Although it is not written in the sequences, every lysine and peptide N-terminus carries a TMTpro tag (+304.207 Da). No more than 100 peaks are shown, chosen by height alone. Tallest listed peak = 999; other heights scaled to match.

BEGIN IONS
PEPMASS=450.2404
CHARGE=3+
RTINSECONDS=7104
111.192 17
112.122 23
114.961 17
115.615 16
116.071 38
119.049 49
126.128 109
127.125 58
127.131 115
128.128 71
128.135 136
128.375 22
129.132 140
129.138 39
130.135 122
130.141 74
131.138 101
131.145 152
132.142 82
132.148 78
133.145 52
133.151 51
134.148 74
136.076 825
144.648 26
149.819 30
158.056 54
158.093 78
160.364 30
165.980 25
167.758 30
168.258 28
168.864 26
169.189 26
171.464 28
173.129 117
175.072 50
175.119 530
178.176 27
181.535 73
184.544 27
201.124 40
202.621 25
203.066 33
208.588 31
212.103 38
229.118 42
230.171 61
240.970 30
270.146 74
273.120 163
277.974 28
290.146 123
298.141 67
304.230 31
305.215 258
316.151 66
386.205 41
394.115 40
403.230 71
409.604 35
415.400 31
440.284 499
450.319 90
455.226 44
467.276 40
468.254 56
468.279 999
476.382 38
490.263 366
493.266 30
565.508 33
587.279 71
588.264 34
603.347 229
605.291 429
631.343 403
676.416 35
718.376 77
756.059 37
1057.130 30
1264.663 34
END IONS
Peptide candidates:
1) YYLDSLDR (prob. 0.99)
Modifications: only the fixed ones
Formula: C55[13C]7H94N12[15N]2O19
Precursor error: -0.1 ppm
Intensity explained: 82%
Backbone bonds with an ion: 7 of 7
From protein: Guanine nucleotide-binding protein G(o) subunit alpha (Gnao1, P18872)
Residues: 155-162
Taxon: Mus musculus
Precursor neutral mass: 1347.699 Da
Residues whose order the peaks leave open: none
Peak labels: reporter 126.128 | reporter 127.125 | reporter 127.131 | reporter 128.128 | reporter 128.135 | reporter 129.132 | reporter 129.138 | reporter 130.135 | reporter 130.141 | reporter 131.138 | reporter 131.145 | reporter 132.142 | reporter 132.148 | reporter 133.145 | reporter 133.151 | reporter 134.148 | imm. Y 136.076 | y1-NH3 158.093 | int. SL-CO 173.129 | int. DS-CO 175.072 | y1 175.119 | int. SL 201.124 | int. DS 203.066 | int. LD 229.118 | y2-NH3 273.120 | y2 290.146 | int. LDS-H2O 298.141 | cleaved tag 305.215 | int. LDS 316.151 | y3-NH3 386.205 | y3 403.230 | a1 440.284 | b1 468.279 | y4 490.263 | y5-H2O 587.279 | y5-NH3 588.264 | a2 603.347 | y5 605.291 | b2 631.343 | y6 718.376

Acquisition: The specimen is from Mus musculus. Recorded for this sample: strain: Ts65Dn x B6C3F1 offspring; material: cerebral cortex synaptic fraction; extract: Triton-insoluble synaptic fraction. Digested with trypsin. Acquisition instrument: Orbitrap Fusion.